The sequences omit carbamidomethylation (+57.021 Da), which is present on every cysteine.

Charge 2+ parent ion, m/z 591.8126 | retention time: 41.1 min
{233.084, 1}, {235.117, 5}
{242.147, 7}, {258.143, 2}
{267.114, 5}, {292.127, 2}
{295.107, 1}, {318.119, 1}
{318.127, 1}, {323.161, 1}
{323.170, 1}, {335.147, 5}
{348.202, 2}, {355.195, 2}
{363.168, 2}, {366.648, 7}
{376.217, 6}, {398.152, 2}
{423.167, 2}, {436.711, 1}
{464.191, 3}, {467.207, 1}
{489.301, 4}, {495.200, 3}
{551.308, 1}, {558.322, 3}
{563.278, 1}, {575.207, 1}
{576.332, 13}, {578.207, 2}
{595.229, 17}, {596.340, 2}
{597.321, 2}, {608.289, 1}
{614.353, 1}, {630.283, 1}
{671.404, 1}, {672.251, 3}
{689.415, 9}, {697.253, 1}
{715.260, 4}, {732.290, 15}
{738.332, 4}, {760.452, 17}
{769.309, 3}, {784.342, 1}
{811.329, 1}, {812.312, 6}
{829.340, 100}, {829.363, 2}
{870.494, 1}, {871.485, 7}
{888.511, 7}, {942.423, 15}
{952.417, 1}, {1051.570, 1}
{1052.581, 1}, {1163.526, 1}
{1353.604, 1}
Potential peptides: {"MYQALSLTQK": "99%"}
PTMs: none | Molecular formula: C52H87N13O16S | Theoretical neutral mass: 1181.6114 Da | Cleavages seen: 7 of 9 | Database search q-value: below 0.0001 | From protein: Angiotensinogen (LOC113112682, A0A6P6QPI0) | Protein positions: 95-104 | Neutral mass: 1181.611 Da
Peak labels:
m/z 258.14: y2-NH3
m/z 267.11: a2
m/z 295.11: b2
m/z 376.22: y3
m/z 423.17: b3
m/z 489.30: y4
m/z 558.32: y5-H2O
m/z 576.33: y5
m/z 671.40: y6-H2O
m/z 689.42: y6
m/z 760.45: y7
m/z 870.49: y8-H2O
m/z 871.49: y8-NH3
m/z 888.51: y8
m/z 1051.57: y9
m/z 1052.58: y9 13C

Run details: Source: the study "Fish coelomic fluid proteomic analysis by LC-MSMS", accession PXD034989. enzyme=trypsin. The mass spectrometer was timsTOF Pro.